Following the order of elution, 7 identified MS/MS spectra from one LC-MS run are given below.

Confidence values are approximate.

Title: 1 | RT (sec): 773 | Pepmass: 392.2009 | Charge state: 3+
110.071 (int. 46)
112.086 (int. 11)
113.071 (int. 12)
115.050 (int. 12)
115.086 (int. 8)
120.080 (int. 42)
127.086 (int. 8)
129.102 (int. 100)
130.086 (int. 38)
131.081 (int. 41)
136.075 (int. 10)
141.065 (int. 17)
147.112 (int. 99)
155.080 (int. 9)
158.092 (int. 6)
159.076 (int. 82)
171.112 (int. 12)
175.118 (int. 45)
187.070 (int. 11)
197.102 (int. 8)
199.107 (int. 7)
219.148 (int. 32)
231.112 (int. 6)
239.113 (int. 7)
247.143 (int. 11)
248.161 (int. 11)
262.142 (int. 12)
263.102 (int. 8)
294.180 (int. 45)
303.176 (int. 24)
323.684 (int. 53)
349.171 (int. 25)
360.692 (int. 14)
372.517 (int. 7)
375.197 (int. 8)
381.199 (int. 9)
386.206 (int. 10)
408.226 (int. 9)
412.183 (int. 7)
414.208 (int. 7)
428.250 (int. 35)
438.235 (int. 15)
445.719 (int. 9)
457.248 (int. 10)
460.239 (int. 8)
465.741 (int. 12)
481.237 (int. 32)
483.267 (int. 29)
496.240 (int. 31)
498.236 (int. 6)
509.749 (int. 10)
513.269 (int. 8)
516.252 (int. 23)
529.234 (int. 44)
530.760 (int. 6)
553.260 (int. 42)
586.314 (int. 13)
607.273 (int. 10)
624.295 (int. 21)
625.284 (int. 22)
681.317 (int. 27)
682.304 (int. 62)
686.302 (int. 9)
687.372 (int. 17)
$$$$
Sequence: GRAEDLSRDR [0.99]
Peak identities: R-NH3 immonium 112.086 | y1-NH3 158.092 | y1 175.118 | b2-NH3 197.102 | y5++ 323.684 | y6++ 381.199 | b4 414.208 | y7++ 445.719 | y8++ 481.237 | y4-NH3 516.252 | b5 529.234

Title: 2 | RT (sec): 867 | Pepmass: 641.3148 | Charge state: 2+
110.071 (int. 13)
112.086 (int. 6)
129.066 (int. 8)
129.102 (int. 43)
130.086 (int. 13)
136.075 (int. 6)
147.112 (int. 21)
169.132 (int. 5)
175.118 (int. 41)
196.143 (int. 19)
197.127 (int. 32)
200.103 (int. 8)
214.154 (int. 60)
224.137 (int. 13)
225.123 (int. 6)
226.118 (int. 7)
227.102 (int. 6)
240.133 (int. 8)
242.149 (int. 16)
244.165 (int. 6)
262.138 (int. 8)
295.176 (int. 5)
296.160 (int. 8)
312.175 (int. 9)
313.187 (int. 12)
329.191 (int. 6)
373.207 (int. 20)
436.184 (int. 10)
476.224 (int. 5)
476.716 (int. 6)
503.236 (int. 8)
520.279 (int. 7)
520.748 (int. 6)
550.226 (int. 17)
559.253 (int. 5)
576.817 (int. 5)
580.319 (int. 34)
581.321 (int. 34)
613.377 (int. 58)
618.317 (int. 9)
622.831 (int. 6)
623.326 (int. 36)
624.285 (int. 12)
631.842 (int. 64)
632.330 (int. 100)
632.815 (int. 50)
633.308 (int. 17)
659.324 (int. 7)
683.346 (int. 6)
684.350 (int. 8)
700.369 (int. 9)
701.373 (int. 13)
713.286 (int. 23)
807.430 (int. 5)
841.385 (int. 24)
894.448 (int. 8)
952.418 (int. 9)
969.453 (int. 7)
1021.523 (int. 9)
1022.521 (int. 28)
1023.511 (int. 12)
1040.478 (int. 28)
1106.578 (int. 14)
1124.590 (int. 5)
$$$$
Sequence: QLAQKYNC[+71.0371]DK [0.90]
Peak identities: y1-H2O 129.102 | y1-NH3 130.086 | Y immonium 136.075 | y1 147.112 | a2 214.154 | b2-H2O 224.137 | b2-NH3 225.123 | b2 242.149 | y2 262.138 | b3-H2O 295.176 | b3-NH3 296.160 | b3 313.187 | y3 436.184 | y7-H2O++ 476.224 | y7-NH3++ 476.716 | y8++ 520.748 | y4 550.226 | b9-H2O++ 559.253 | y5 713.286 | y6 841.385 | y7-NH3 952.418 | y8 1040.478

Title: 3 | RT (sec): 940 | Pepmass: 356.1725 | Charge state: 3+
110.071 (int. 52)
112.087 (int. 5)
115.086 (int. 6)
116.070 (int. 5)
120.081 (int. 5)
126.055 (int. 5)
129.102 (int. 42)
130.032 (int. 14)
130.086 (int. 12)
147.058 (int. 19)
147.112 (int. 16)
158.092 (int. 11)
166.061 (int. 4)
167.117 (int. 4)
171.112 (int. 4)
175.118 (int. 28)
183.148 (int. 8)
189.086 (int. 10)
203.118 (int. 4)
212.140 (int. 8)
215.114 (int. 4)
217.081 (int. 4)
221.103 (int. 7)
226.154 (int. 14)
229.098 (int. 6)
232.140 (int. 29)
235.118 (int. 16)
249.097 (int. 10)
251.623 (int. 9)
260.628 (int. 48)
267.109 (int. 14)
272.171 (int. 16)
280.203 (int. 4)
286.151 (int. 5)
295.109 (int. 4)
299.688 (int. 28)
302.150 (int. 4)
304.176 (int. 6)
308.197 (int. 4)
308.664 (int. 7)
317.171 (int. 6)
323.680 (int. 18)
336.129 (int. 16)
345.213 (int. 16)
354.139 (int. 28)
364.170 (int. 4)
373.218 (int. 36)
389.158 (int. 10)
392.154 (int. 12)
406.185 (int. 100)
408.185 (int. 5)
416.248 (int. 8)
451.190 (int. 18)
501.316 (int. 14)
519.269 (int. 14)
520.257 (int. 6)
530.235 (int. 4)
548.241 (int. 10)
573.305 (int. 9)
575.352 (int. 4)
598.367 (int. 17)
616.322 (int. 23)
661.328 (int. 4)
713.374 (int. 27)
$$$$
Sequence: SEHPPLC[+71.0371]GR [0.90]
Peak identities: H immonium 110.071 | R-NH3 immonium 112.087 | y1-NH3 158.092 | y1 175.118 | a2 189.086 | y2-NH3 215.114 | b2 217.081 | y2 232.140 | int HP 235.118 | int EH-H2O 249.097 | y4-NH3++ 251.623 | int EH 267.109 | int PPL 308.197 | y5++ 308.664 | b3-H2O 336.129 | b3 354.139 | y3-NH3 389.158 | y3 406.185 | b4 451.190 | y4 519.269 | b5-H2O 530.235 | b5 548.241 | y5 616.322 | b6 661.328 | y6 713.374

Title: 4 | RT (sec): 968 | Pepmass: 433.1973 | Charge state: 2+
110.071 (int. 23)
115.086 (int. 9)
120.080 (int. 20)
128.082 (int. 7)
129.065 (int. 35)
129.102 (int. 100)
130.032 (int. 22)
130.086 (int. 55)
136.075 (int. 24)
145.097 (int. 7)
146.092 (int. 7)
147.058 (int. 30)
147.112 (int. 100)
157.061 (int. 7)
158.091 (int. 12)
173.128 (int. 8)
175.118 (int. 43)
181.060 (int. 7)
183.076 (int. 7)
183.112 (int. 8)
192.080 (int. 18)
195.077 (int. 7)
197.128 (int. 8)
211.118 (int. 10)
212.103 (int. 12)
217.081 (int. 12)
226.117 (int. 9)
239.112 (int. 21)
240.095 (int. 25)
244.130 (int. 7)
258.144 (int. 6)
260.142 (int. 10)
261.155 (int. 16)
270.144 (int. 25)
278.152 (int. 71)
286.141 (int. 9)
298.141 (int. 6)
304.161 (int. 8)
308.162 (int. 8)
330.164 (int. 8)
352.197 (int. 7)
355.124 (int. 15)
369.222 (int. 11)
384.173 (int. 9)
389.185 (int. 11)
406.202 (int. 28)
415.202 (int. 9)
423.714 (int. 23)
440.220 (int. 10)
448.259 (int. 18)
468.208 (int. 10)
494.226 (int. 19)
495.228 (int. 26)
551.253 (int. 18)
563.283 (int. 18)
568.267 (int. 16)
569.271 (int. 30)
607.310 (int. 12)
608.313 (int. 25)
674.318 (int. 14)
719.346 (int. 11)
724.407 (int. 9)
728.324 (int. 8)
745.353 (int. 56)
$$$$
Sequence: C[+71.0371]QDGIMK [0.90]
Peak identities: y1-H2O 129.102 | y1-NH3 130.086 | a1 147.058 | y1 147.112 | y2-H2O 260.142 | y2 278.152 | int DGI 286.141 | y4 448.259 | y5 563.283 | y6-NH3 674.318

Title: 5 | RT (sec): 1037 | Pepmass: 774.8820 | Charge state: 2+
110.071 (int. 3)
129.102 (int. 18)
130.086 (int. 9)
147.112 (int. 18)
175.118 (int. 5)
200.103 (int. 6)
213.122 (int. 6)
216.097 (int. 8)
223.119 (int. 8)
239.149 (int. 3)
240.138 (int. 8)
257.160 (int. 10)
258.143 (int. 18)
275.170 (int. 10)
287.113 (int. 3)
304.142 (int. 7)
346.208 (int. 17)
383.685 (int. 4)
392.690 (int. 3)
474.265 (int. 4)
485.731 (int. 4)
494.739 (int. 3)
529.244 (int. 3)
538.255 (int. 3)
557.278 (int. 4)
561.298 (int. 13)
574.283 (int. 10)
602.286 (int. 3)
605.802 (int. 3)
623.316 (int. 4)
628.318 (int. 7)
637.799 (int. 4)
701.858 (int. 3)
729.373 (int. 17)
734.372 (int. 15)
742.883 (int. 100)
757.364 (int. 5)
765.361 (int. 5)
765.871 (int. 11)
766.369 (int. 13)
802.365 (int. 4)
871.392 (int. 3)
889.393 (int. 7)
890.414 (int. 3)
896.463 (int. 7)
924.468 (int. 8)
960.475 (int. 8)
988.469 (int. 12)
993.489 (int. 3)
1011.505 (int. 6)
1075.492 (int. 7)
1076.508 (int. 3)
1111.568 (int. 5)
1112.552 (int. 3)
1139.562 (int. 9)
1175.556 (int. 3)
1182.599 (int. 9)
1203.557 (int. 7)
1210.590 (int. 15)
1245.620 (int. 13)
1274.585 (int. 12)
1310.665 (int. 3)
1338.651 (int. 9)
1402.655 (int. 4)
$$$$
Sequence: M[+15.9949]RPGVAC[+71.0371]SVSQAQK [0.90]
Peak identities: y1-H2O 129.102 | y1-NH3 130.086 | y1 147.112 | int QA 200.103 | int SQ 216.097 | y2-H2O 257.160 | y2-NH3 258.143 | y2 275.170 | b2-NH3 287.113 | b2 304.142 | y3 346.208 | y4 474.265 | b9-H2O++ 485.731 | b9++ 494.739 | b10-H2O++ 529.244 | b10++ 538.255 | b5 557.278 | y5 561.298 | b11++ 602.286 | y12++ 623.316 | b6 628.318 | b12++ 637.799 | parent-CH4SO++ 742.883 | parent-H2O++ 765.871 | parent-NH3++ 766.369 | b7 802.365 | b8-H2O 871.392 | b8 889.393 | b9-CH4SO 924.468 | a9 960.475 | b9 988.469 | b10-CH4SO 1011.505 | b10 1075.492 | b11-CH4SO 1139.562 | a11 1175.556 | b11 1203.557 | b12-CH4SO 1210.590 | y12 1245.620 | b12 1274.585 | b13-CH4SO 1338.651 | b13 1402.655

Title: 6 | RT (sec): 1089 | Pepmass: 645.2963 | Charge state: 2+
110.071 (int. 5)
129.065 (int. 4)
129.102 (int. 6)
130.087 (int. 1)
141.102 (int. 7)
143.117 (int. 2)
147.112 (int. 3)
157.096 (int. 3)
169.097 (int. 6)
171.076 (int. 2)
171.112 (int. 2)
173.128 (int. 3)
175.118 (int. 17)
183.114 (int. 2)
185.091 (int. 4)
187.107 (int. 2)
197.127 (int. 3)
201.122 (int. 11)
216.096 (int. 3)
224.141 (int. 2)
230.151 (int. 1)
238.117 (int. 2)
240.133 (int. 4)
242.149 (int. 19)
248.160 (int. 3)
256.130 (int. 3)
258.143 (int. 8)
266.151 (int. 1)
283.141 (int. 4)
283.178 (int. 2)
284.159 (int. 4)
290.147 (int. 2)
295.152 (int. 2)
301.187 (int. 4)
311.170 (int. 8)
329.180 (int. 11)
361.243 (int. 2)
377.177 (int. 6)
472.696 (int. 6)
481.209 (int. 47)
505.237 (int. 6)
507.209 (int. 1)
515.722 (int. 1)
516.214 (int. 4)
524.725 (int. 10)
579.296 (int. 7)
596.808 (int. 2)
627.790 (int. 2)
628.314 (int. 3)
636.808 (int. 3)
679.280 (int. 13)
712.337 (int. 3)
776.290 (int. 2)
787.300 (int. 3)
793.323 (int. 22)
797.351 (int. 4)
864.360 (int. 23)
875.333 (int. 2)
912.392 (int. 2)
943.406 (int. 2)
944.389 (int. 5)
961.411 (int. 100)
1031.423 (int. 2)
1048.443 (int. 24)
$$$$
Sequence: AGLSPANC[+71.0371]QSDR [0.90]
Peak identities: b2 129.065 | int PA-CO 141.102 | int GL-CO 143.117 | int SP-CO 157.096 | int PA 169.097 | int GL 171.112 | int LS-CO 173.128 | y1 175.118 | int LS-H2O 183.114 | int SP 185.091 | int LS 201.122 | int QS 216.096 | b3-H2O 224.141 | int SPA-H2O 238.117 | int GLS-H2O 240.133 | b3 242.149 | int SPA 256.130 | int GLS 258.143 | int PAN 283.141 | y2 290.147 | a4 301.187 | b4-H2O 311.170 | b4 329.180 | y3 377.177 | y8-NH3++ 472.696 | y8++ 481.209 | y4 505.237 | y9-H2O++ 515.722 | y9-NH3++ 516.214 | y9++ 524.725 | y5 679.280 | y6-NH3 776.290 | y6 793.323 | y7 864.360 | y8-H2O 943.406 | y8-NH3 944.389 | y8 961.411 | y9-NH3 1031.423 | y9 1048.443

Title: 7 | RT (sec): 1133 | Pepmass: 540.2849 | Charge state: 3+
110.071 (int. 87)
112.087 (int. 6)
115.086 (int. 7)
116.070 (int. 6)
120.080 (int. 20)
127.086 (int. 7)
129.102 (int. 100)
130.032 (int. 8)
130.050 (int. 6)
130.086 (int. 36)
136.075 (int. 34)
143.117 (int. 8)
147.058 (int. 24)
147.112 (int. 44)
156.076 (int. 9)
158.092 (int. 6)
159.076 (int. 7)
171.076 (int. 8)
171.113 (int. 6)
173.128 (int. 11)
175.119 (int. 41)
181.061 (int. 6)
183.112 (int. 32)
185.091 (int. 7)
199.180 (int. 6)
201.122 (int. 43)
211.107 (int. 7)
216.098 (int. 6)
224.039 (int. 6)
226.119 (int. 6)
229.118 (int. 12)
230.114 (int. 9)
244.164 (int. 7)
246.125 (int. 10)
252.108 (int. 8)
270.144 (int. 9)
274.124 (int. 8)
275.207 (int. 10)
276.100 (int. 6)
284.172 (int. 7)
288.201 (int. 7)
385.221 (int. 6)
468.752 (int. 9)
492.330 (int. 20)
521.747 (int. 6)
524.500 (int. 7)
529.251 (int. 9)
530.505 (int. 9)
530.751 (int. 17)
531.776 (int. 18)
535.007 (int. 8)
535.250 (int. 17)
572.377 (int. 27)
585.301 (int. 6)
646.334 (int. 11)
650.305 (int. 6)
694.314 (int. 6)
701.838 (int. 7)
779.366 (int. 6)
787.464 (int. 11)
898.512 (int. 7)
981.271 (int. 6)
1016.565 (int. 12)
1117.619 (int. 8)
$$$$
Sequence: EVVC[+71.0371]TTQNTPTVKK [0.90]
Peak identities: y1-H2O 129.102 | y1-NH3 130.086 | y1 147.112 | a2 201.122 | b2-H2O 211.107 | b2 229.118 | y2 275.207 | y5 572.377 | y11++ 646.334 | y7 787.464 | y9 1016.565 | y10 1117.619

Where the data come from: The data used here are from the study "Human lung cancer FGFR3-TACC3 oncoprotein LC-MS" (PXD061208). The analysed material came from Homo sapiens. Recorded for this sample: strain: A549; material: cell lysate immunoprecipitate; genotype: FGFR3 overexpression; extract: anti-FLAG immunoprecipitation. The sample was digested using trypsin. The spectra come from Orbitrap Exploris 480, and fragmentation was by HCD.